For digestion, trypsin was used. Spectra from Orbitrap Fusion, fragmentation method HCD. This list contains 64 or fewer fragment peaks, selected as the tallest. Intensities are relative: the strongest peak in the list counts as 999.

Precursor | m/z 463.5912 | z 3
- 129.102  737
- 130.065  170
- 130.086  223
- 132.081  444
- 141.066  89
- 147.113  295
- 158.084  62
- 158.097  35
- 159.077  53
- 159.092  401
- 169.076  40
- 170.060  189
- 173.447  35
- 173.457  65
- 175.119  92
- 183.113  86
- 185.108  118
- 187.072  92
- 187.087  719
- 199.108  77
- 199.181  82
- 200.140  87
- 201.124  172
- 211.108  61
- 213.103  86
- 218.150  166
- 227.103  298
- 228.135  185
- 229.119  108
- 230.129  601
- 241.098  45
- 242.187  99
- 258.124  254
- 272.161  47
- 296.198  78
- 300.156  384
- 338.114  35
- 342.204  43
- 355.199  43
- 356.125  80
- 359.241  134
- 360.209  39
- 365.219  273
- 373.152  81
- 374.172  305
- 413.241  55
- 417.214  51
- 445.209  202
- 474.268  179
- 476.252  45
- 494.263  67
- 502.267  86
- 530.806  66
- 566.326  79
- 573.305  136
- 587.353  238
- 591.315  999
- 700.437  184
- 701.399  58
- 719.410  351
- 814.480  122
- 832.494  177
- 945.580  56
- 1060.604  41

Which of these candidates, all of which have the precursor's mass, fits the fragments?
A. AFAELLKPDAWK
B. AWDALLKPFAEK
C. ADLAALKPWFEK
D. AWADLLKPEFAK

Final answer: D, AWADLLKPEFAK.

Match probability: 0.98
Peaks accounted for: [(129.102, "y1-H2O"), (130.086, "y1-NH3"), (147.113, "y1"), (159.077, "AD-CO internal"), (159.092, "imm W"), (183.113, "y3²⁺"), (187.072, "AD internal"), (199.108, "PE-CO internal"), (200.140, "y2-H2O"), (201.124, "y2-NH3"), (218.150, "y2"), (227.103, "PE internal"), (229.119, "DL internal"), (230.129, "a2"), (242.187, "LK internal"), (258.124, "b2"), (300.156, "ADL internal"), (342.204, "DLL internal"), (355.199, "KPE internal"), (360.209, "y6²⁺"), (365.219, "y3"), (373.152, "WAD internal"), (374.172, "PEF internal"), (413.241, "ADLL internal"), (445.209, "PEFA internal"), (476.252, "y4-H2O"), (494.263, "y4"), (502.267, "KPEF internal"), (530.806, "y9²⁺"), (566.326, "y10²⁺"), (573.305, "y5-H2O"), (591.315, "y5"), (701.399, "y6-H2O"), (719.410, "y6"), (814.480, "y7-H2O"), (832.494, "y7"), (945.580, "y8"), (1060.604, "y9")]